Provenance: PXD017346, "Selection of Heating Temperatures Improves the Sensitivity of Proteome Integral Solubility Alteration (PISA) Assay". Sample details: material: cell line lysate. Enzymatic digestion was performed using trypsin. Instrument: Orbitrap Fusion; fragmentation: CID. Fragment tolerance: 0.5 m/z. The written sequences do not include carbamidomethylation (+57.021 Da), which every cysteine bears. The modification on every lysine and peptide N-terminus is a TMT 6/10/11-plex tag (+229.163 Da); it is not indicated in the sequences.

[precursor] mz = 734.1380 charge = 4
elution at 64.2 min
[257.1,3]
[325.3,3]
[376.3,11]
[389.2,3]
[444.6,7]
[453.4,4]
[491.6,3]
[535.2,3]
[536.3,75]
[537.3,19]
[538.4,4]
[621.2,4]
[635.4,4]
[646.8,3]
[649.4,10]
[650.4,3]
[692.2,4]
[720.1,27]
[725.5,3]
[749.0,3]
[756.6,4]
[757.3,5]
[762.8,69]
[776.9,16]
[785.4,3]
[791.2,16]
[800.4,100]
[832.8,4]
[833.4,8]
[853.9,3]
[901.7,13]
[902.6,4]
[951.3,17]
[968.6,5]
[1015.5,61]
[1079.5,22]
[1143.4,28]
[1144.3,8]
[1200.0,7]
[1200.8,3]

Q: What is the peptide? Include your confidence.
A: TEAAFSYYEFLLHVQQQICK, very high

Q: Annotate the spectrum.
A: 325.3 -> y3 2+ | 376.3 -> y1 | 389.2 -> y4 2+ | 453.4 -> y5 2+ | 536.3 -> y2 | 537.3 -> y2 isotope | 635.4 -> y8 2+ | 649.4 -> y3 | 650.4 -> y3 isotope | 720.1 -> b10 2+ | 833.4 -> b12 2+ | 901.7 -> b13 2+ | 951.3 -> b14 2+ | 1015.5 -> b15 2+ or y6-H2O | 1079.5 -> b16 2+ | 1143.4 -> b17 2+

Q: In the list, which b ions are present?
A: b10, b12, b13, b14, b16 and b17.